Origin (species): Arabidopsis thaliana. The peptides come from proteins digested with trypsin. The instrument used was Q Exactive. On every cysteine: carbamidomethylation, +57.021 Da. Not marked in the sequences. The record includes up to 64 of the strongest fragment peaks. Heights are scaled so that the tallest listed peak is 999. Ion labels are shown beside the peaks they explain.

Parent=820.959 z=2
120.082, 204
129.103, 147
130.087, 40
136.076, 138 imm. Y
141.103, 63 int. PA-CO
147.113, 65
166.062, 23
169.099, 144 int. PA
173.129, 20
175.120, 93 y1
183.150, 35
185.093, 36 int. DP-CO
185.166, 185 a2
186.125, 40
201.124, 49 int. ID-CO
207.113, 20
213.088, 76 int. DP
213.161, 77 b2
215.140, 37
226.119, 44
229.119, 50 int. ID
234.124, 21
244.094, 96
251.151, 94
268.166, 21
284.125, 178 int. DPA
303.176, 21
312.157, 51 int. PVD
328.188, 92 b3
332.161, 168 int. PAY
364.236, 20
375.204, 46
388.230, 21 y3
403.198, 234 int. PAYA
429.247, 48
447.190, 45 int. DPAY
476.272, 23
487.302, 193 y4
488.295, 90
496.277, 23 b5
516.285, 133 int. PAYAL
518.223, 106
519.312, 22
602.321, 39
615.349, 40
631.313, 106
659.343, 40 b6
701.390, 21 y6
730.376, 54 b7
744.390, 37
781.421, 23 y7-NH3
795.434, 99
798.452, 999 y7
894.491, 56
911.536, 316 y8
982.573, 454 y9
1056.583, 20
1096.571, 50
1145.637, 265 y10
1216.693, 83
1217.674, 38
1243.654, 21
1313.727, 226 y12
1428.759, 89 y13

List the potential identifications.
VIDPAYALPVDVVNR
How sure: confident
Runners-up: nothing close

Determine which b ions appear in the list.
b2, b3, b5, b6 and b7.

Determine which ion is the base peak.
At m/z 798.452 the ion is y7, which denotes the last 7 residues (PVDVVNR), charge 1+.

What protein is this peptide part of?
Geranylgeranyl transferase type-2 subunit beta 1 (RGTB1, Q84J75), residues 302 to 316 (other genes whose proteins hold it: 1).

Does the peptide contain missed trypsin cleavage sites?
Missed sites: 0.